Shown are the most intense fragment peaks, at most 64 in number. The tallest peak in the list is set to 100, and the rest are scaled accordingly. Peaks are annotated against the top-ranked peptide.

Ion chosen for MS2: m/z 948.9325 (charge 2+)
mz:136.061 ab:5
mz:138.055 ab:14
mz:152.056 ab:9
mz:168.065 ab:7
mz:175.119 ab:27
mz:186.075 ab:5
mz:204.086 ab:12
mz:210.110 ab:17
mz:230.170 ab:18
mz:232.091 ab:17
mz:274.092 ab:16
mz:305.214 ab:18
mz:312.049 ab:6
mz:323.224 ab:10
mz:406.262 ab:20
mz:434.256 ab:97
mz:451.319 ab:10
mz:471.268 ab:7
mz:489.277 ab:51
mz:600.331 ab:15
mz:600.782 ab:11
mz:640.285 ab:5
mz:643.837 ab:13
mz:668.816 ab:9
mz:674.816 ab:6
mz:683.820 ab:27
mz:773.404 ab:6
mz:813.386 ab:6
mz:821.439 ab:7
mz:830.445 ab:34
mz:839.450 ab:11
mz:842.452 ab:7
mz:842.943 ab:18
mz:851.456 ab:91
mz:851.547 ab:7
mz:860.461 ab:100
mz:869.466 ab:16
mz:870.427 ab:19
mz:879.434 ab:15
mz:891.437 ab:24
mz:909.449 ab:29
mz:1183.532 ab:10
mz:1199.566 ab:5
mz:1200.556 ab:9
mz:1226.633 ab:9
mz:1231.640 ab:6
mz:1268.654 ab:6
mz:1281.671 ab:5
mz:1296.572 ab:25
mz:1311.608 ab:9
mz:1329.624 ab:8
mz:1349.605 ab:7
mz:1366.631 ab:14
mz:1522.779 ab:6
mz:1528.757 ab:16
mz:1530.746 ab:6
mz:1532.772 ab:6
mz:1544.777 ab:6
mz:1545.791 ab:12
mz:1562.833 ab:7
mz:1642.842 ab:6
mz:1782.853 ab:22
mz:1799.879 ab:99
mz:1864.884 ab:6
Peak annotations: 175.119 y1, 489.277 y4, 1199.566 y9, 434.256 b1, 471.268 y4-H2O, 600.331 b3-H3PO4, 406.262 a1, 305.214 whole tag
Hits: {"[+304.2071]-EPS[+79.9663]PVRY[+79.9663]DNLSR": "90%"}
Molecular formula: C69[13C]7H124N20[15N]2O30P2; Calculated monoisotopic mass: 1895.8504 Da; Precursor error: -0.0 ppm; Intensity explained: 21%; Cleavages seen: 4 of 11; Observed mass: 1895.850 Da; Order not fixed by the main ion series: P2-S3, P4-D8, N9-S11

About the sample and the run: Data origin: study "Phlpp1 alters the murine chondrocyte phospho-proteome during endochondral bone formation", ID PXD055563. The sample material stems from Mus musculus. Conditions of this sample: material: chondrocytes; extract: phosphopeptide enriched (Fe-NTA); fraction: 12. Digestion enzyme: trypsin. Acquisition was done on Orbitrap Fusion Lumos.